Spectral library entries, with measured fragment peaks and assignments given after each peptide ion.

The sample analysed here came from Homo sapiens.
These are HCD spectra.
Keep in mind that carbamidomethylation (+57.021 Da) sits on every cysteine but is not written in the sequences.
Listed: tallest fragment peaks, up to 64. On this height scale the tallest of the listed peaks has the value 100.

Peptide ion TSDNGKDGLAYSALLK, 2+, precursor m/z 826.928
110.969 | 5
116.882 | 4
129.102 | 53 "y1-H2O"
130.086 | 18 "y1-NH3"
136.075 | 36 "imm Y"
147.112 | 40 "y1"
189.087 | 11 "b2"
211.839 | 6
214.469 | 7
215.385 | 6
253.172 | 7
259.492 | 7
260.197 | 64 "y2"
269.590 | 8
294.187 | 7
304.113 | 6 "b3"
373.282 | 16 "y3"
444.316 | 11 "y4"
457.163 | 9 "b5-H2O"
469.896 | 8
531.349 | 30 "y5"
574.772 | 9
596.270 | 17 "b12-H2O++"
623.276 | 11
631.788 | 14 "b13-H2O++"
632.285 | 16 "b13-NH3++"
666.868 | 12 "y13-NH3++"
675.374 | 36 "y13++"
678.314 | 11
694.418 | 12 "y6"
732.896 | 17 "y14++"
733.388 | 18
765.451 | 61 "y7"
776.404 | 13 "y15++"
791.400 | 14
809.400 | 11
817.917 | 31 "precursor-H2O++"
818.422 | 59 "precursor-NH3++"
935.557 | 51 "y9"
959.446 | 12 "b10"
1050.575 | 100 "y10"
1178.668 | 12 "y11"
1280.580 | 12 "b13"
1393.648 | 14 "b14"
Assignment confidence: 99%

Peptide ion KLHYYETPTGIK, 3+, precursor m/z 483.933
110.072 | 21 "imm H"
120.081 | 6
129.103 | 29 "y1-H2O"
130.087 | 17 "y1-NH3"
136.076 | 100 "imm Y"
147.113 | 25 "y1"
171.114 | 6 "GI internal"
181.097 | 5 "TP-H2O internal"
199.109 | 6 "TP internal"
230.078 | 5
233.165 | 9
238.120 | 7 "PTG-H2O internal"
251.151 | 14 "LH internal"
256.130 | 14 "PTG internal"
258.164 | 33 "y5++"
260.198 | 5 "y2"
265.119 | 5 "YE-CO internal"
293.115 | 6 "YE internal"
299.140 | 14 "YY-CO internal"
301.131 | 14 "HY internal"
317.219 | 18 "y3"
327.136 | 6 "YY internal"
330.680 | 24
339.194 | 24
341.220 | 22
344.676 | 6 "b5-NH3++"
353.190 | 11 "b5++"
361.236 | 11 "b3-H2O"
362.218 | 13 "b3-NH3"
369.215 | 16 "PTGI internal"
379.247 | 25 "b3"
395.204 | 8
403.716 | 9
409.201 | 13 "b6-NH3++"
414.217 | 8 "LHY internal"
417.712 | 12 "b6++"
418.268 | 22 "y4"
428.250 | 6
442.212 | 16
445.730 | 6
459.231 | 5 "b7-H2O++"
459.726 | 6 "b7-NH3++"
468.238 | 12 "b7++"
472.253 | 8
477.927 | 7 "precursor-H2O+++"
478.262 | 9 "precursor-H2O+++ isotope"
487.268 | 9
497.307 | 11 "y5-H2O"
515.321 | 97 "y5"
525.284 | 18 "b4-NH3"
542.312 | 17 "b4"
593.240 | 5 "HYYE internal"
598.356 | 6 "y6-H2O"
605.276 | 5
616.369 | 37 "y6"
688.345 | 7 "b5-NH3"
705.356 | 11
706.350 | 8
727.402 | 14 "y7-H2O"
745.412 | 27 "y7"
817.392 | 9 "b6-NH3"
834.418 | 11 "b6"
908.478 | 13 "y8"
935.466 | 8 "b7"
Assignment confidence: 99%

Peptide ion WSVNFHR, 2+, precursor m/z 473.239
110.071 | 6 "imm H"
112.087 | 2 "imm R-NH3"
120.081 | 5 "imm F"
130.065 | 27
132.081 | 20
142.065 | 2
156.081 | 6
158.093 | 2 "y1-NH3"
159.092 | 93 "imm W"
159.113 | 4
170.060 | 24
174.091 | 3
175.119 | 27 "y1"
183.091 | 2
184.112 | 3
187.087 | 2
201.102 | 4
228.113 | 7
229.097 | 6
239.081 | 4
246.123 | 8 "a2"
252.145 | 3
256.108 | 11 "b2-H2O"
257.091 | 18
274.118 | 13 "b2"
287.148 | 4 "y4++"
295.151 | 5 "y2-NH3"
312.177 | 15 "y2"
328.166 | 10 "y5-NH3++"
336.683 | 5 "y5++"
355.177 | 5 "b3-H2O"
356.158 | 2
380.198 | 5 "y6++"
391.190 | 3
399.178 | 2 "NFH internal"
401.194 | 2
442.216 | 7 "y3-NH3"
450.726 | 8
455.720 | 7
456.212 | 18
459.246 | 21 "y3"
464.724 | 83 "precursor-NH3++"
464.953 | 3
470.196 | 3
539.235 | 2
556.262 | 9 "y4-NH3"
573.289 | 58 "y4"
584.258 | 4
585.271 | 2
655.331 | 4 "y5-NH3"
672.357 | 64 "y5"
683.324 | 3
726.336 | 3
741.376 | 5 "y6-H2O"
742.364 | 9 "y6-NH3"
759.388 | 100 "y6"
769.375 | 4
770.363 | 4
772.339 | 5
781.372 | 4
797.371 | 2
798.394 | 3
799.384 | 2
814.393 | 8
Assignment confidence: 99%